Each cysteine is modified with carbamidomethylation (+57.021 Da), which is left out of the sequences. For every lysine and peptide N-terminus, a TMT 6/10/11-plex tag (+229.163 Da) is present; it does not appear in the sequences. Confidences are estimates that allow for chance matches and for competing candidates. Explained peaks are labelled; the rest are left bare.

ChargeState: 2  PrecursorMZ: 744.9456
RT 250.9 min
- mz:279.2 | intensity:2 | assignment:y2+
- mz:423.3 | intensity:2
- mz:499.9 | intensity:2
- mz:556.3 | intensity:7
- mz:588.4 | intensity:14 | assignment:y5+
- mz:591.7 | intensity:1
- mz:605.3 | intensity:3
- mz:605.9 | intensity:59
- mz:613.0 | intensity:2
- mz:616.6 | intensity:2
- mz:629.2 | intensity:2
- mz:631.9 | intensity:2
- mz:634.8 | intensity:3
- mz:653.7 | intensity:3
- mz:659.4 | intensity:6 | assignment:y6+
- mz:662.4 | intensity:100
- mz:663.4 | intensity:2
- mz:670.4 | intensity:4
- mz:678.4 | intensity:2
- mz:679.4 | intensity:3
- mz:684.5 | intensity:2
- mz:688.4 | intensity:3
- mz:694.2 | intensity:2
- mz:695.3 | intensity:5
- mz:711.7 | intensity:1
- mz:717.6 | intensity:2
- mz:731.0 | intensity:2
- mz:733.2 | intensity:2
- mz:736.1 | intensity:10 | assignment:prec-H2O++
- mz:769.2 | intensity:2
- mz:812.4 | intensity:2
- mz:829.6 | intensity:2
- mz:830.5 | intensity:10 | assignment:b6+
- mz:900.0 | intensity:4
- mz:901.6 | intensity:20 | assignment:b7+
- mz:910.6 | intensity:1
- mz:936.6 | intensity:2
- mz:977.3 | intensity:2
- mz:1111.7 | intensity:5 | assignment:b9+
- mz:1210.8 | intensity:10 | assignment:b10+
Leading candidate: ALESSIAPIVIF
Certainty: good
Calculated mass: 1487.8802 Da | Precursor mass error: -2.4 ppm | Intensity explained: 25% | Bonds covered: 4 of 11 | Protein: RuvB-like 1 (Ruvbl1, P60123) | Position in protein: 318-329 | Termini: one end was not made by the enzyme | Order not fixed by the main ion series: A1-I6, P8-I9, I11-F12

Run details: This sample is of Rattus norvegicus origin. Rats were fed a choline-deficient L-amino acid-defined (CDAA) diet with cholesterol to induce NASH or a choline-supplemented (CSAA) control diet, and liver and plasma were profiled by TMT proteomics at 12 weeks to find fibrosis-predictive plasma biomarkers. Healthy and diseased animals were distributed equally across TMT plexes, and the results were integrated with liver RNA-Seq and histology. Cleavage enzyme: trypsin. How were the spectra acquired? On Orbitrap Fusion Lumos, using CID. Fragment masses are of low resolution, good to about 0.5 m/z.